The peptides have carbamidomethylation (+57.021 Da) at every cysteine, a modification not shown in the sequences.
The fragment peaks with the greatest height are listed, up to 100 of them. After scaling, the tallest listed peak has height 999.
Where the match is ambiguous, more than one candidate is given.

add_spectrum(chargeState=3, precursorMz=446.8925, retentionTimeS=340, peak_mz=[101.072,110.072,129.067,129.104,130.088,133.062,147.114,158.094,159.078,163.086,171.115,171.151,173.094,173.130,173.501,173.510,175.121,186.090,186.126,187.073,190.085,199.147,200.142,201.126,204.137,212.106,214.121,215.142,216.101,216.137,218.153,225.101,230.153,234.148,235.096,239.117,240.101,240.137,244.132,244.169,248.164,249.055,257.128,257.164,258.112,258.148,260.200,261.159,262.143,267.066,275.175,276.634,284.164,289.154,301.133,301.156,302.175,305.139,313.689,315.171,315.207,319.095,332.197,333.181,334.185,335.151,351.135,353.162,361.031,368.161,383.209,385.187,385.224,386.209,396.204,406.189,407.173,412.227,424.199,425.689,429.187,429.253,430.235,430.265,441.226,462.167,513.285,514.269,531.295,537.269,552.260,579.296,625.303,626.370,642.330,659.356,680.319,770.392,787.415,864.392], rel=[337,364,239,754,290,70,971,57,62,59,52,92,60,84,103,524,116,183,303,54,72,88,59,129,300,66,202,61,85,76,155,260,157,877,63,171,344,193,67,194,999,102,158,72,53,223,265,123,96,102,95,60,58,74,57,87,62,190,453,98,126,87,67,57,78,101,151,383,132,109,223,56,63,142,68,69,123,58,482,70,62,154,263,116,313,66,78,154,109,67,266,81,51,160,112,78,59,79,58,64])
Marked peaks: 101.072 = Imm-Q | 110.072 = Imm-H | 129.104 = y1-H2O | 130.088 = y1-NH3 | 147.114 = y1 | 225.101 = b2 | 257.164 = y2-H2O | 258.148 = y2-NH3 | 275.175 = y2 | 276.634 = b5^2+ | 335.151 = b3-H2O | 353.162 = b3 | 385.187 = int QQQ | 385.224 = y3-H2O | 386.209 = y3-NH3 | 396.204 = a4 | 406.189 = b4-H2O | 407.173 = b4-NH3 | 424.199 = b4 | 513.285 = y4-H2O | 514.269 = y4-NH3 | 531.295 = y4 | 552.260 = b5 | 642.330 = y5-NH3 | 659.356 = y5 | 680.319 = b6 | 770.392 = y6-NH3 | 787.415 = y6
Best match: HSQAQQQQQQK - 99%
Explained intensity: 35%
Bonds covered: 8 of 10
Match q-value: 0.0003
Source protein: Reticulon-like protein 1 (RTN1, Q04947)
Organism: Saccharomyces cerevisiae
Measured neutral mass: 1337.656 Da
Peptide ends: one end was not made by the enzyme
Residues the ladder does not order: H1-S2

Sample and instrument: Source species: Saccharomyces cerevisiae. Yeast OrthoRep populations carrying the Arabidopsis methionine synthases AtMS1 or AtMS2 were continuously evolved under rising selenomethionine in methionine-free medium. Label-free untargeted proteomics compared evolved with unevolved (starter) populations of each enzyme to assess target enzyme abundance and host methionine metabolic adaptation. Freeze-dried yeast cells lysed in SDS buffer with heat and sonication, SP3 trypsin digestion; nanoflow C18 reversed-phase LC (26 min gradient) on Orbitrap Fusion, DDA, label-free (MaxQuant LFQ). Sample details: method: nano C18 LC, Orbitrap Fusion DDA, label-free. Peptides were generated by digestion with trypsin. The peptide ions were fragmented by HCD.